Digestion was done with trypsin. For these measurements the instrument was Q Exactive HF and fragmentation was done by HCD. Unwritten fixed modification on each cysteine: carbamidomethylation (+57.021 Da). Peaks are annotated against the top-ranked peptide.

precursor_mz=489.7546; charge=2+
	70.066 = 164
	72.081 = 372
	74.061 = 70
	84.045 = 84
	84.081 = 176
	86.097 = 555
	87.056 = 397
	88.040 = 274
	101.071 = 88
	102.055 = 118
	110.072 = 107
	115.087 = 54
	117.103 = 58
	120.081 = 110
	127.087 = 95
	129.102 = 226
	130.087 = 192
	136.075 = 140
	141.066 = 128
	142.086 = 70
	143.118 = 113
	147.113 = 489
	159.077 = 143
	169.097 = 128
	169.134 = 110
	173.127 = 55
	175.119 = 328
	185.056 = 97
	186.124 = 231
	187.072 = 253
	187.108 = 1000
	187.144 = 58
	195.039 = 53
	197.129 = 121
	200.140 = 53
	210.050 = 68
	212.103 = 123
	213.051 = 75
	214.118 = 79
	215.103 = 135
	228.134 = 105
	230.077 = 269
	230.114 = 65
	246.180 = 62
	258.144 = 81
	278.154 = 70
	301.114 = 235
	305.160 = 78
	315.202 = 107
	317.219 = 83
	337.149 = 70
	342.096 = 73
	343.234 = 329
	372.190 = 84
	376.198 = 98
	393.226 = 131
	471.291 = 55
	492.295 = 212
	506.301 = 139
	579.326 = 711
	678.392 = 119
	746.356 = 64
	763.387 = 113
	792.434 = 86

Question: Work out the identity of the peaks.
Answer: 175.119 y1; 393.226 y3; 492.295 y4; 579.326 y5; 678.392 y6; 792.434 y7; 187.072 b2; 301.114 b3; 305.160 y2-NH3; 376.198 y3-NH3; 159.077 a2; 258.144 int SVA; 72.081 V immonium; 87.056 N immonium; 88.040 D immonium; 120.081 F immonium

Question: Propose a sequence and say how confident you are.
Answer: ADNVSVAFR
Probability correct: 99%

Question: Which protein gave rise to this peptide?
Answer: Long-chain-fatty-acid--CoA ligase (acs-13, V6CLI5, Caenorhabditis elegans), residues 160 to 168.

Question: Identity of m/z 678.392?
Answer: m/z 678.392 is labelled y6, which refers to the last 6 residues (VSVAFR), charge 1+.

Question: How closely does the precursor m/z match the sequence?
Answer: A theoretical m/z of 489.7538 puts the error at +1.6 ppm.